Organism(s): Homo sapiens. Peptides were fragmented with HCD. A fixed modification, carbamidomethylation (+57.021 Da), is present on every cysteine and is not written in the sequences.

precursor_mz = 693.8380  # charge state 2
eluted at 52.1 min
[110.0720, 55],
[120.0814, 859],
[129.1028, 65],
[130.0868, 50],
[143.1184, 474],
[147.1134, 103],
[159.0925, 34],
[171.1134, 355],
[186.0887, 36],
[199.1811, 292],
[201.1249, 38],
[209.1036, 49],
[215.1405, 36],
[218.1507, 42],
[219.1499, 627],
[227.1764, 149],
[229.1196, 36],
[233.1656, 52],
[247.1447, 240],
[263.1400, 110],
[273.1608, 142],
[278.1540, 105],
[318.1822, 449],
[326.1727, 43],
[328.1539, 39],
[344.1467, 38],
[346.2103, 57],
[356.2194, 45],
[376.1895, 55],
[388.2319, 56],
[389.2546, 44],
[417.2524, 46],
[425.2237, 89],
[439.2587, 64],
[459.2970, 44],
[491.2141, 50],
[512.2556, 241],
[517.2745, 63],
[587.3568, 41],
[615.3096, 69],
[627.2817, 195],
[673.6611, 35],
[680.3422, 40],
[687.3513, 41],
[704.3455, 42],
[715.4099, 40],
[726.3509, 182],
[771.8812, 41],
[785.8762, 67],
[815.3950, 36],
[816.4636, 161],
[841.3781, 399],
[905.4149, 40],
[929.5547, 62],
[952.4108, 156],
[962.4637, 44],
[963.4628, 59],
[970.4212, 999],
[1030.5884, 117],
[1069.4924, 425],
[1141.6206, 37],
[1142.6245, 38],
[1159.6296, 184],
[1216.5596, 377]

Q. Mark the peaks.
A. y1 147.11 | y2 278.15 | y3 425.22 | y4 512.26 | y5 627.28 | y6 726.35 | y7 841.38 | y8 970.42 | y9 1069.49 | y10 1216.56 | b2 171.11 | b3 318.18 | b4 417.25 | y1-H2O 129.10 | y1-NH3 130.09 | y8-H2O 952.41 | a2 143.12 | a4 389.25 | VE-CO internal 201.12 | VF-CO internal 219.15 | VE internal 229.12 | VF internal 247.14 | VED internal 344.15 | FVE internal 376.19 | FVED internal 491.21 | F immonium 120.08

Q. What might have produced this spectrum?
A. {"AVFVEDVDSFMK": "99%"}

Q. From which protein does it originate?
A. Prefoldin subunit 3 (VBP1, P61758), residues 28 to 39.